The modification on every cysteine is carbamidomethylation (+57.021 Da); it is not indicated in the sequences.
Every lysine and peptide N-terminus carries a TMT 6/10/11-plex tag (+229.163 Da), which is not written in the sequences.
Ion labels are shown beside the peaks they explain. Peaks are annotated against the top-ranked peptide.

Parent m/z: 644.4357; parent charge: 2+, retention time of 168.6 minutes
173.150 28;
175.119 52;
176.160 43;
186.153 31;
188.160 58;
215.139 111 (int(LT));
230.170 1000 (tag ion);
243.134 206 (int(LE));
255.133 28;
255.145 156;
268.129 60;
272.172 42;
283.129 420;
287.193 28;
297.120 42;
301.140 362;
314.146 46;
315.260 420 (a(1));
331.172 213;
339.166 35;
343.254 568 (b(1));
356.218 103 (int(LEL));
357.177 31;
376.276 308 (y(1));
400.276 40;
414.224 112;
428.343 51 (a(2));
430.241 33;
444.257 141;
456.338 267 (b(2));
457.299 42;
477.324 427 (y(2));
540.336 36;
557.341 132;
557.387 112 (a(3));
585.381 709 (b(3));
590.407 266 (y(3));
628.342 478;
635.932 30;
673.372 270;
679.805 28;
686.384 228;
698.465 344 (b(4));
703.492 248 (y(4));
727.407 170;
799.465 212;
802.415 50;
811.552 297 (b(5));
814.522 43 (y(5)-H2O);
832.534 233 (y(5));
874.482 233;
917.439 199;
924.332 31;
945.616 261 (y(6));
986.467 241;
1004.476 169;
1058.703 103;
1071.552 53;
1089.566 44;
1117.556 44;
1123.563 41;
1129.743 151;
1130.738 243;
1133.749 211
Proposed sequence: LLELLTK
Posterior probability: 0.50
Alternative assignments: ILEIITK, probability 0.50
These differ only by I and L, which have the same mass.

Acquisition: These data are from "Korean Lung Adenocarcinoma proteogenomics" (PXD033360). Sample: Homo sapiens. Experimental condition: material: lung tissue; clinical group: never-smoker lung adenocarcinoma without EGFR or ALK alteration; extract: tryptic peptides, high-pH reversed-phase fraction, global proteome; fraction: 6. Digestion: trypsin. Peptides were fragmented with HCD and the spectra were recorded on Q Exactive.